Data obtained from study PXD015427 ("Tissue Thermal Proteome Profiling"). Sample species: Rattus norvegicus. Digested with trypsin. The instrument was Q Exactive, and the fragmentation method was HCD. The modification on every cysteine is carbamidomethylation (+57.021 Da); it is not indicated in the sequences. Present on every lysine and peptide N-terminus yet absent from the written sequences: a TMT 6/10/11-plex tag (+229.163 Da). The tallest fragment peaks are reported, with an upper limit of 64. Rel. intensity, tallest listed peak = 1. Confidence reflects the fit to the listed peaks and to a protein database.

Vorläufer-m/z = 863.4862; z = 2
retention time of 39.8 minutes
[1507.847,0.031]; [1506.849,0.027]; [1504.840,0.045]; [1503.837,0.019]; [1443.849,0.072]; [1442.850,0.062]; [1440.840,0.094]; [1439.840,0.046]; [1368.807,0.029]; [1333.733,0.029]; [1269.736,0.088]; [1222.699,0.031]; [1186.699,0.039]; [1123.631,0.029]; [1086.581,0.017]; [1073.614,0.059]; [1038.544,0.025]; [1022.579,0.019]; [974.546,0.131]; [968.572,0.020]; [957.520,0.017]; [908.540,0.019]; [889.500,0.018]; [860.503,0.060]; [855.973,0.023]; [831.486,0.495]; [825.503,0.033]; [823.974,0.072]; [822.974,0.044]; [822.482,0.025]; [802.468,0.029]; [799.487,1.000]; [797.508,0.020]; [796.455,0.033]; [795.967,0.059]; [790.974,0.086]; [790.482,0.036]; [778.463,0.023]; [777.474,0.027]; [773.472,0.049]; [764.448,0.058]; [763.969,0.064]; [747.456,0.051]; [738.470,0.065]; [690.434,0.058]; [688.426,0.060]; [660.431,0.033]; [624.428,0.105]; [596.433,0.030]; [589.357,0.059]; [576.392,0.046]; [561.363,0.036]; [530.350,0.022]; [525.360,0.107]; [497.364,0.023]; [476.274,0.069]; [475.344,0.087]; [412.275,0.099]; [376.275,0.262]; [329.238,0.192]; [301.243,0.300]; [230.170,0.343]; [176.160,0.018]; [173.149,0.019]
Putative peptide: VM[Oxidation]LVNSM[Oxidation]NTVK [99%]
Modified residues: oxidation on M2 and oxidation on M7
Precursor mass error: +0.5 ppm
Cleavages seen: 10 of 10
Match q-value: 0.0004
Organism: Rattus norvegicus
Residues the ladder does not order: none
Annotation:
* 230.17 = tag ion
* 301.24 = a1
* 329.24 = b1
* 376.28 = y1
* 412.28 = b2-CH4SO
* 475.34 = y2
* 476.27 = b2
* 525.36 = b3-CH4SO
* 561.36 = a3
* 576.39 = y3
* 589.36 = b3
* 624.43 = b4-CH4SO
* 660.43 = a4
* 688.43 = b4
* 690.43 = y4
* 738.47 = b5-CH4SO
* 773.47 = y5-CH4SO
* 802.47 = b5
* 825.50 = b6-CH4SO
* 831.49 = precursor-CH4SO++
* 860.50 = y6-CH4SO
* 889.50 = b6
* 974.55 = y7-CH4SO
* 1038.54 = y7
* 1073.61 = y8-CH4SO
* 1086.58 = b8-CH4SO
* 1186.70 = y9-CH4SO
* 1333.73 = y10-CH4SO